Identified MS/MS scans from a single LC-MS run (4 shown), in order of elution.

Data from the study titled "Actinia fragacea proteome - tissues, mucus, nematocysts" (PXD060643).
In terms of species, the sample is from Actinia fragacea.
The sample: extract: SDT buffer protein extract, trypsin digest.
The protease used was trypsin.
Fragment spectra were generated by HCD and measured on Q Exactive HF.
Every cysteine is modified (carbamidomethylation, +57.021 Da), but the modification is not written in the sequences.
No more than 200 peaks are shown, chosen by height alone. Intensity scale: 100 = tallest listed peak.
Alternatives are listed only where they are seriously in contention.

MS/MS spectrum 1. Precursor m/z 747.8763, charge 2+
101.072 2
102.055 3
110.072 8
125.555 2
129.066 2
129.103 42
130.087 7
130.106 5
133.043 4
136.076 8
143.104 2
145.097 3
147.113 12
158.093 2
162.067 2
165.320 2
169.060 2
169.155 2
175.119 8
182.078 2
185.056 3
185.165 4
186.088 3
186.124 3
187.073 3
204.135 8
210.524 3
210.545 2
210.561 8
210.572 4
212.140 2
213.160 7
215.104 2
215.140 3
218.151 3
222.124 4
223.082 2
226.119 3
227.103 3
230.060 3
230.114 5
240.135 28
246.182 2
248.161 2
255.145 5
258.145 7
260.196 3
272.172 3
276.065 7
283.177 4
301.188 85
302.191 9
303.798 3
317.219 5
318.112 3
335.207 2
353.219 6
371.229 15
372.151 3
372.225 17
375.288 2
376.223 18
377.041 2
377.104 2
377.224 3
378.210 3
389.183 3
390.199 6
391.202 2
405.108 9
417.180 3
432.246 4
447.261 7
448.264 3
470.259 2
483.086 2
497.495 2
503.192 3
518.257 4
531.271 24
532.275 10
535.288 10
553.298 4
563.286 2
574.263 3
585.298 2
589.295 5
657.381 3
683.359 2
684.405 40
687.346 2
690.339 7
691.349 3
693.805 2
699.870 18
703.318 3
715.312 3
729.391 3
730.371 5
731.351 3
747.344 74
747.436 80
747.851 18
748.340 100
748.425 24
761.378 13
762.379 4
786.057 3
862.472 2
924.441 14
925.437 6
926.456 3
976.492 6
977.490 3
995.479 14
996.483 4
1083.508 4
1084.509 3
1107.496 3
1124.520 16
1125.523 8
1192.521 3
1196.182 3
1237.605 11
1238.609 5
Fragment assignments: y1 147.113, y2 204.135, y4 390.199, y5 518.257, y6 589.295, y7 690.339, y8 761.378, y9 924.441, y10 995.479, y11 1124.520, y12 1237.605, y13++ 683.359, b2 258.145, b3 371.229, y1-H2O 129.103, y1-NH3 130.087, y2-H2O 186.124, y11-NH3 1107.496, b2-H2O 240.135, b3-H2O 353.219, b5-H2O 553.298, a1 102.055, internal QGEG 372.151, immonium Q 101.072, immonium Y 136.076, y1-H2O M+1 130.106, y4 M+1 391.202, y7 M+1 691.349, y8 M+1 762.379, y9 M+1 925.437, y10 M+1 996.483, y11 M+1 1125.523, y12 M+1 1238.609
Hits:
#1 EKIEAYATAQGEGK: 0.99
Chemical formula: C64H103N17O24 | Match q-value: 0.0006

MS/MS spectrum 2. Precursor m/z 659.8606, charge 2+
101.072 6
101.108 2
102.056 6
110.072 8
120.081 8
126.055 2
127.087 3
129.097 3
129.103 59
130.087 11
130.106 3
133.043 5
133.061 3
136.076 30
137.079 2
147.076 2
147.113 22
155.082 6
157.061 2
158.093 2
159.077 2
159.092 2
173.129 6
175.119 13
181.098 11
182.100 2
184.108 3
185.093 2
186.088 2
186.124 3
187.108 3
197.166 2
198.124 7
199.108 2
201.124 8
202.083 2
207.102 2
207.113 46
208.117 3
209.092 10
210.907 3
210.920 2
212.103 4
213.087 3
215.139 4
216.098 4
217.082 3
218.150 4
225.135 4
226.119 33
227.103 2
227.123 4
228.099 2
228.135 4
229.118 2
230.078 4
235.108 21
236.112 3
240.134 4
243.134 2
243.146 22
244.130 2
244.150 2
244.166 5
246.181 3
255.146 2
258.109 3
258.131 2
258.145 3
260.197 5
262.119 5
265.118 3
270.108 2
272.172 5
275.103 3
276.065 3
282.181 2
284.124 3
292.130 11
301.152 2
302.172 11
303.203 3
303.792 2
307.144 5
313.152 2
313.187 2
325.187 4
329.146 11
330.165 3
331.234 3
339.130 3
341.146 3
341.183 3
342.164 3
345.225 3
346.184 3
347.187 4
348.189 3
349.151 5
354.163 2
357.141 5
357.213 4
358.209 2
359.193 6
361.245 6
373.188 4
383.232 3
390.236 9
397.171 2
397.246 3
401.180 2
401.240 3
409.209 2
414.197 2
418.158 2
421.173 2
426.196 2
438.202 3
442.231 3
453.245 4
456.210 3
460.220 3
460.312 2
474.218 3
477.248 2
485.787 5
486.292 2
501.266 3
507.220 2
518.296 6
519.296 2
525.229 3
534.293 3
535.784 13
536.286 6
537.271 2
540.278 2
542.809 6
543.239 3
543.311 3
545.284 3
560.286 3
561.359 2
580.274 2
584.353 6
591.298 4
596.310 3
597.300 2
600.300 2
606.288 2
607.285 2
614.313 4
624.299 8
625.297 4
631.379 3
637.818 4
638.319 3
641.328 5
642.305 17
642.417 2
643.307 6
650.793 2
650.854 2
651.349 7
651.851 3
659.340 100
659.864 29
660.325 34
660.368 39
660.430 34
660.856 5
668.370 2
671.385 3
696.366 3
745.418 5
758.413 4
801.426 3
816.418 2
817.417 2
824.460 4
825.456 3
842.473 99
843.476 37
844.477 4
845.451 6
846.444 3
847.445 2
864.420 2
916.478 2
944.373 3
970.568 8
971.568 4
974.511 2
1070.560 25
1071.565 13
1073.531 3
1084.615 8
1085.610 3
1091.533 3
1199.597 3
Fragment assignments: y1 147.113, y2 246.181, y3 303.203, y4 390.236, y5 518.296, y6 631.379, y7 745.418, y8 842.473, y9 970.568, y9++ 485.787, y10 1084.615, y10++ 542.809, b2 235.108, b3 349.151, b4 477.248, b7 801.426, b10 1073.531, b10++ 537.271, y1-H2O 129.103, y1-NH3 130.087, y5-NH3 501.266, y8-H2O 824.460, y10-NH3++ 534.293, b4-NH3 460.220, a2 207.113, prec-H2O++ 650.854, prec-NH3++ 651.349, prec++ 659.864, internal SGV-H2O 226.119, internal SGV 244.130, internal PNI 325.187, internal PNIQ 453.245, internal PNIQS 540.278, internal PNIQSG 597.300, immonium Q 101.072, immonium K 101.108, immonium F 120.081, y1-H2O M+1 130.106, a2 M+1 208.117, internal SGV-H2O M+1 227.123, b2 M+1 236.112, y9++ M+1 486.292, y5 M+1 519.296, y10++ M+1 543.311, prec-NH3++ M+1 651.851, prec++ M+1 660.368, y8 M+1 843.476, y8 M+2 844.477, y9 M+1 971.568, y10 M+1 1085.610
Hits:
#1 SFNKPNIQSGVK: 0.99
Chemical formula: C58H95N17O18 | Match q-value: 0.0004

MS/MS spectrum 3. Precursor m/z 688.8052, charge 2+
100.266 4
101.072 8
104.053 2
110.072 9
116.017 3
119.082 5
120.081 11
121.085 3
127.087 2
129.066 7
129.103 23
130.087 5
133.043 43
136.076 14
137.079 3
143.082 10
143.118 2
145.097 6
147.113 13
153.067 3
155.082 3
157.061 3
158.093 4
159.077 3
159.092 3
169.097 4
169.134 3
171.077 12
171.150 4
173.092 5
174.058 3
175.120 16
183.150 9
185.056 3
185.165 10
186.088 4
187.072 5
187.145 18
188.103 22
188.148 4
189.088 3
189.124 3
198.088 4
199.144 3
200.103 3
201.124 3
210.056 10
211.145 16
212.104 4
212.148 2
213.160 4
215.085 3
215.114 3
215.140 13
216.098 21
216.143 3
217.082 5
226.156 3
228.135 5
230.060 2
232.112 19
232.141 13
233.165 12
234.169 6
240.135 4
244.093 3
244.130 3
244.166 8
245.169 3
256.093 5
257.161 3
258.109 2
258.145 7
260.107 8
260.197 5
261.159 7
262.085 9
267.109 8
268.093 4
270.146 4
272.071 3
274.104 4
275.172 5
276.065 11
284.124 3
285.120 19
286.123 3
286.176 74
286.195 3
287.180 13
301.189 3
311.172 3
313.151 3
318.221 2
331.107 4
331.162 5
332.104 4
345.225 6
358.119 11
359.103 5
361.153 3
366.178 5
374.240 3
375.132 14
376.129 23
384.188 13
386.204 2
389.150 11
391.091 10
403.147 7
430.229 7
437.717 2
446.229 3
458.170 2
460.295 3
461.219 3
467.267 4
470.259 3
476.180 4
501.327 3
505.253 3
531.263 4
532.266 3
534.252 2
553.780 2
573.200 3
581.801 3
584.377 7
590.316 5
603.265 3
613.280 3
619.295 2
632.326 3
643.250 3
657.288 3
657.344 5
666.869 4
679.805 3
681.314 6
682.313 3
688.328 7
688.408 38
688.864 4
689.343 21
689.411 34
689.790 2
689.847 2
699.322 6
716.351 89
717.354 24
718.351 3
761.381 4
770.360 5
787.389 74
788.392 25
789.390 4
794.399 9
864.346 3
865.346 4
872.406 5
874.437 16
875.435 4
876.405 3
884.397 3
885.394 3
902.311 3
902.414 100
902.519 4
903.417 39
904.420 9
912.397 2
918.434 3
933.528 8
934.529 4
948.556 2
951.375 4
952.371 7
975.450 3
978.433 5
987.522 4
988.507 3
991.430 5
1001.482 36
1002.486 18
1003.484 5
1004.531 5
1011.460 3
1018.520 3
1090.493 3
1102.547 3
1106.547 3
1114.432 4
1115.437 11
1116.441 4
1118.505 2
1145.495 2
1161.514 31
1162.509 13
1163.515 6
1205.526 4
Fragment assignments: y1 175.120, y2 232.141, y3 345.225, y4 505.253, y5 619.295, y6 716.351, y7 787.389, y8 902.414, y9 1001.482, y10 1161.514, b2 216.098, b3 376.129, y1-NH3 158.093, y2-NH3 215.114, y6-NH3 699.322, y7-NH3 770.360, y8-H2O 884.397, b2-H2O 198.088, b3-H2O 358.119, b3-NH3 359.103, b4-NH3 458.170, b5-NH3 573.200, b6-H2O 643.250, a2 188.103, prec-H2O++ 679.805, internal DAP 284.124, internal TCV 361.153, internal CVD 375.132, internal TCVD 476.180, immonium C(cam) 133.043, y6 M+1 717.354, y6 M+2 718.351, y7 M+1 788.392, y7 M+2 789.390, y8-H2O M+1 885.394, y8 M+1 903.417, y8 M+2 904.420, y9 M+1 1002.486, y9 M+2 1003.484, y10 M+1 1162.509, y10 M+2 1163.515
Hits:
#1 NTCVDAPNCLGR: 0.99
Chemical formula: C53H89N19O20S2 | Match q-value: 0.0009

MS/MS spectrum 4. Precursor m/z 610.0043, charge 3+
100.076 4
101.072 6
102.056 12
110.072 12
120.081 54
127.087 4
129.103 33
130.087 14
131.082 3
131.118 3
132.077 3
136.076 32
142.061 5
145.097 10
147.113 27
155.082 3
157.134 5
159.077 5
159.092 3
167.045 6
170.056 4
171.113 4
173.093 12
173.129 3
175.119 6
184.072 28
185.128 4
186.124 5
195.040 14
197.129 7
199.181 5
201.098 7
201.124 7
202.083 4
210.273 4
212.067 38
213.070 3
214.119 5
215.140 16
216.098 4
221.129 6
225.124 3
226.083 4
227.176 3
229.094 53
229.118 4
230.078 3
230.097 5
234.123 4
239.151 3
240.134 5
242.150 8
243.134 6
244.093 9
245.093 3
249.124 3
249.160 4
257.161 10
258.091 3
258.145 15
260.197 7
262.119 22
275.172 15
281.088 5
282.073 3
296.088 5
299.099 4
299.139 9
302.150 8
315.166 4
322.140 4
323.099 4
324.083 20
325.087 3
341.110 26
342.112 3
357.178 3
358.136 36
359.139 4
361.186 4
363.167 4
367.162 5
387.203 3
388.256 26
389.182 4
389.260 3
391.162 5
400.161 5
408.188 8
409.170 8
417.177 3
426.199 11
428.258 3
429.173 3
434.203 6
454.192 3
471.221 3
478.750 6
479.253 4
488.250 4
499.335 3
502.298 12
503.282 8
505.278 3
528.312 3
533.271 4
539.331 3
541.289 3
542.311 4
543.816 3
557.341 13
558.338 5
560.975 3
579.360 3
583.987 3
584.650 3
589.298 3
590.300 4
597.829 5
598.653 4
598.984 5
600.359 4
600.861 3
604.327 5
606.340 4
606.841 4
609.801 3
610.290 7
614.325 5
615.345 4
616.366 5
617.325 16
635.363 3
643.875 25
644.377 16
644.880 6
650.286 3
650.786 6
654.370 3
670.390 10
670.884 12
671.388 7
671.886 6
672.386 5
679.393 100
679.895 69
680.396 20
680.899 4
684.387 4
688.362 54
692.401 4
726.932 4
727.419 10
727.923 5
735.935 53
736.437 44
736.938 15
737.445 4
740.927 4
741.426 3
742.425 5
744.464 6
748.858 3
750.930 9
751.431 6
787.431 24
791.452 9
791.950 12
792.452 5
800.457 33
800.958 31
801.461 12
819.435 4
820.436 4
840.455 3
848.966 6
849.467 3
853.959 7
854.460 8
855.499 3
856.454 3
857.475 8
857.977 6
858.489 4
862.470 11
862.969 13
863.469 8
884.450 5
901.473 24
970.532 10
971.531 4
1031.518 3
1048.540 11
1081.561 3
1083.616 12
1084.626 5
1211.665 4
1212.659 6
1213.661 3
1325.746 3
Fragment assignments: y1 147.113, y2 275.172, y3 388.256, y4 503.282, y5 616.366, y6 744.464, y9++ 543.816, y10++ 600.359, y11++ 643.875, y12++ 679.393, y13++ 735.935, y14++ 800.457, y15++ 857.475, b2 229.094, b3 358.136, b4 471.221, y1-H2O 129.103, y1-NH3 130.087, y2-H2O 257.161, y2-NH3 258.145, y11-NH3++ 635.363, y12-H2O++ 670.390, y12-NH3++ 670.884, y13-H2O++ 726.932, y13-NH3++ 727.419, y14-H2O++ 791.452, y14-NH3++ 791.950, y15-NH3++ 848.966, b2-NH3 212.067, b3-NH3 341.110, b4-NH3 454.192, a2 201.098, prec-NH3+++ 604.327, internal AS-CO 131.082, internal IA-CO 157.134, internal AS 159.077, internal SL-CO 173.129, internal IA 185.128, internal SL 201.124, internal EI-CO 215.140, internal NE-CO 216.098, internal EI-H2O 225.124, internal NE-H2O 226.083, internal LD 229.118, internal LQ 242.150, internal EI 243.134, internal NE 244.093, internal ADK 315.166, internal NEI 357.178, immonium Q 101.072, immonium E 102.056, b2-NH3 M+1 213.070, b2 M+1 230.097, b3-NH3 M+1 342.112, b3 M+1 359.139, y3 M+1 389.260, y10++ M+1 600.861, y11++ M+1 644.377, y11++ M+2 644.880, y12-NH3++ M+1 671.388, y12-NH3++ M+2 671.886, y12-NH3++ M+3 672.386, y12++ M+1 679.895, y12++ M+2 680.396, y12++ M+3 680.899, y13-NH3++ M+1 727.923, y13++ M+1 736.437, y13++ M+2 736.938, y13++ M+3 737.445, y14-NH3++ M+1 792.452, y14++ M+1 800.958, y14++ M+2 801.461, y15-NH3++ M+1 849.467, y15++ M+1 857.977
Hits:
#1 NNEIASLRADKLDLQK: 0.99
Chemical formula: C77H134N24O27 | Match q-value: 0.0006